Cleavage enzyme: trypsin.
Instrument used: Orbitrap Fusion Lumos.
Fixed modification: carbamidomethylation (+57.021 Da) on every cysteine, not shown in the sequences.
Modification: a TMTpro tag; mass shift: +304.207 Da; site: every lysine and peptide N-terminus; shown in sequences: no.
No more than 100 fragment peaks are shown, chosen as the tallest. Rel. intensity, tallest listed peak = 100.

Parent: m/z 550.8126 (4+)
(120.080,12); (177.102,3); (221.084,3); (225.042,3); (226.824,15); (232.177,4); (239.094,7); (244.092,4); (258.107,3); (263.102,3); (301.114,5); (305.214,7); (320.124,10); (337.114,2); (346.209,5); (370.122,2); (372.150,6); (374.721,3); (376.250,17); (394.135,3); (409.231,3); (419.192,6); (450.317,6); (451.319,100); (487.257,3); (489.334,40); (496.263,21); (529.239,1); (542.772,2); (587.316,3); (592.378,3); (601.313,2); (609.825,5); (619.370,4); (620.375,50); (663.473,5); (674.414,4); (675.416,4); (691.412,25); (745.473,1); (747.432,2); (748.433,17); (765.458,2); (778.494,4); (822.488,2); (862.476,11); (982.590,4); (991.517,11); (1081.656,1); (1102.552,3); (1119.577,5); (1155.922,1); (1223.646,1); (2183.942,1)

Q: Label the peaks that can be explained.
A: 451.319 is y(1) +K, 663.473 is y(3) +LV, 778.494 is y(4) +D, 982.590 is y(6) +GF, 1081.656 is y(7) +V, 376.250 is b(1) +A, 489.334 is b(2) +L, 620.375 is b(3) +M, 691.412 is b(4) +A, 748.433 is b(5) +G, 862.476 is b(6) +N, 991.517 is b(7) +E, 1119.577 is b(8) +Q, 1102.552 is b(8)-NH3, 592.378 is a(3), 244.092 is int(NE), 258.107 is int(EQ), 263.102 is int(FD), 301.114 is int(GNE), 320.124 is int(GFD), 372.150 is int(NEQ), 419.192 is int(VGFD), 120.080 is immonium F, 305.214 is tag ion

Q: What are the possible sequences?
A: ALMAGNEQVGFDLVK (99%)

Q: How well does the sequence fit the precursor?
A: theoretical_mz=550.8127; error=-0.3 ppm.

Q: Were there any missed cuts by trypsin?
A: The peptide contains none.

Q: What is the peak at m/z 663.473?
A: m/z 663.473 is assigned as y(3), that is, the last 3 residues (LVK), charge 1+.

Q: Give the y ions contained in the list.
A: y1, y3, y4, y6 and y7.